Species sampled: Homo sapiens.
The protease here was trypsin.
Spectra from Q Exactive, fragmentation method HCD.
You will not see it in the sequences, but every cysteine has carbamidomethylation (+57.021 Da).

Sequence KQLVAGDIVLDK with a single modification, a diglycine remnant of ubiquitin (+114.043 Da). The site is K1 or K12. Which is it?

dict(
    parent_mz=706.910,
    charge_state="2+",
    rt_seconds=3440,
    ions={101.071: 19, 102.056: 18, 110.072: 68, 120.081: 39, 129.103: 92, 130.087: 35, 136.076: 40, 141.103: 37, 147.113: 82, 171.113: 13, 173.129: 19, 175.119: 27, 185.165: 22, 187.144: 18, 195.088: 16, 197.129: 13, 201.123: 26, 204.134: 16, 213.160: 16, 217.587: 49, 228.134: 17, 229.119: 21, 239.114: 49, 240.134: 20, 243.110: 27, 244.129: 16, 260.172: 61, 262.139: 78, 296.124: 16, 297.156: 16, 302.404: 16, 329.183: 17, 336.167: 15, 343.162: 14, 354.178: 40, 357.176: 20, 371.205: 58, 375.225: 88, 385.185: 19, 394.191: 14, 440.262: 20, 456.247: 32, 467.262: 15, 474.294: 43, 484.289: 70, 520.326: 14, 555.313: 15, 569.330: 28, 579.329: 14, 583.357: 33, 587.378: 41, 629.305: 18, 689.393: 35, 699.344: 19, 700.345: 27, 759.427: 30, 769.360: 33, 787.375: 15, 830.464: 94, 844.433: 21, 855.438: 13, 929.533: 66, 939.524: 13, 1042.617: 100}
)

Judged by y3 at 375.225, y8 at 830.464 and y10 at 1042.617, the fit is to K1 and not to K12. The modification is on K1: K(gg)QLVAGDIVLDK.

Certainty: 0.99
Peak assignments: {"101.071": "imm Q", "129.103": "y1-H2O", "130.087": "y1-NH3", "147.113": "y1", "171.113": "internal VA", "185.165": "internal LV-CO", "201.123": "internal DI-CO", "213.160": "internal LV", "228.134": "internal VAG", "229.119": "internal DI", "244.129": "y2-H2O", "262.139": "y2", "343.162": "internal VAGD", "354.178": "b2-NH3", "357.176": "internal AGDI", "371.205": "b2", "375.225": "y3", "467.262": "b3-NH3", "474.294": "y4", "484.289": "b3", "583.357": "b4", "587.378": "y5", "759.427": "y7", "830.464": "y8", "929.533": "y9", "939.524": "b8", "1042.617": "y10"}
Likely co-fragmented peptide: HTFSGVASVESSSGEAFHVGK (3+), giving y2 204.134, b2 239.114, y4 440.262, b6 629.305, b7 700.345, b8 787.375, y8 844.433